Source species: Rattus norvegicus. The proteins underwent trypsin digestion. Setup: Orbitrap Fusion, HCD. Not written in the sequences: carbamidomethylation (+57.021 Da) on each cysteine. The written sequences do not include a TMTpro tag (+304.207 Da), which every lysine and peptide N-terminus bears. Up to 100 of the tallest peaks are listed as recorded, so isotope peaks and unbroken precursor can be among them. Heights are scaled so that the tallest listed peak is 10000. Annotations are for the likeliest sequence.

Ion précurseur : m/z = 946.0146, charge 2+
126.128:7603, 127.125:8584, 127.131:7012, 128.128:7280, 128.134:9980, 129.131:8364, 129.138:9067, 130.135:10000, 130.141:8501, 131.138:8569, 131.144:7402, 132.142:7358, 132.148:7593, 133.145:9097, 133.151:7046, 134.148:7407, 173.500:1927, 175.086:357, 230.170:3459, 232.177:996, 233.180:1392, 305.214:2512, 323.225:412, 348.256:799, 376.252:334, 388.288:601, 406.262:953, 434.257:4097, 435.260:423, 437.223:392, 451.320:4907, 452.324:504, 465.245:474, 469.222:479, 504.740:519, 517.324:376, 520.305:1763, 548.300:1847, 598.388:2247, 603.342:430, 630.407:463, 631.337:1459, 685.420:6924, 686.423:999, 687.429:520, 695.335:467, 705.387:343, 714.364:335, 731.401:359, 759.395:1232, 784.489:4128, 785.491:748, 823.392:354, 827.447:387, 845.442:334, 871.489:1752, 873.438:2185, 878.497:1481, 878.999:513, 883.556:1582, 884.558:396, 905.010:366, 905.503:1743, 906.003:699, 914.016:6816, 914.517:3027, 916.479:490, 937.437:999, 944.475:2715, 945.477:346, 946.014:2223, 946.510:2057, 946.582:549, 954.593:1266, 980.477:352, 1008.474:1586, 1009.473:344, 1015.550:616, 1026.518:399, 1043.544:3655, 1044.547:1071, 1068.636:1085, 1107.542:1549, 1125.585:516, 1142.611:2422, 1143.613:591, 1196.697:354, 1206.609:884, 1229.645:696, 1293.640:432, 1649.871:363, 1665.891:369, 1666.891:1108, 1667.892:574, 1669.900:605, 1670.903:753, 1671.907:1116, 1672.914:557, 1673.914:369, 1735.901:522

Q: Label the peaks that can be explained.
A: tag reporter at 126.128, tag reporter at 127.125, tag reporter at 127.131, tag reporter at 128.128, tag reporter at 128.134, tag reporter at 129.131, tag reporter at 129.138, tag reporter at 130.135, tag reporter at 130.141, tag reporter at 131.138, tag reporter at 131.144, tag reporter at 132.142, tag reporter at 132.148, tag reporter at 133.145, tag reporter at 133.151, tag reporter at 134.148, whole tag at 305.214, a1 at 406.262, b1 at 434.257, b1+i at 435.260, y1 at 451.320, y1+i at 452.324, a2 at 520.305, b2 at 548.300, y2 at 598.388, b3-CH4SO at 631.337, y3 at 685.420, y3+i at 686.423, y3+2i at 687.429, b3 at 695.335, b4-CH4SO at 759.395, y4 at 784.489, y4+i at 785.491, b4 at 823.392, b5-CH4SO at 873.438, y5 at 883.556, y5+i at 884.558, prec-CH4SO^2 at 914.016, prec-CH4SO^2+i at 914.517, b5 at 937.437, b6-CH4SO at 944.475, b6-CH4SO+i at 945.477, prec^2 at 946.014, prec^2+i at 946.510, y6 at 954.593, a6 at 980.477, b6 at 1008.474, b6+i at 1009.473, b7-CH4SO at 1043.544, b7-CH4SO+i at 1044.547, y7 at 1068.636, b7 at 1107.542, b8-CH4SO at 1142.611, b8-CH4SO+i at 1143.613, y8 at 1196.697, b8 at 1206.609, b9-CH4SO at 1229.645, b9 at 1293.640

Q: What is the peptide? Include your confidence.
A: ENM(ox)QNAVVSFK
P(correct): 99%
Also possible: none close

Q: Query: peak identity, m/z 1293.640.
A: That's b9 at m/z 1293.640, in other words the first 9 residues (ENMQNAVVS), charge 1+.

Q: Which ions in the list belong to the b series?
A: b1, b2, b3, b4, b5, b6, b7, b8 and b9.

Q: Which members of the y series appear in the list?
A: y1, y2, y3, y4, y5, y6, y7 and y8.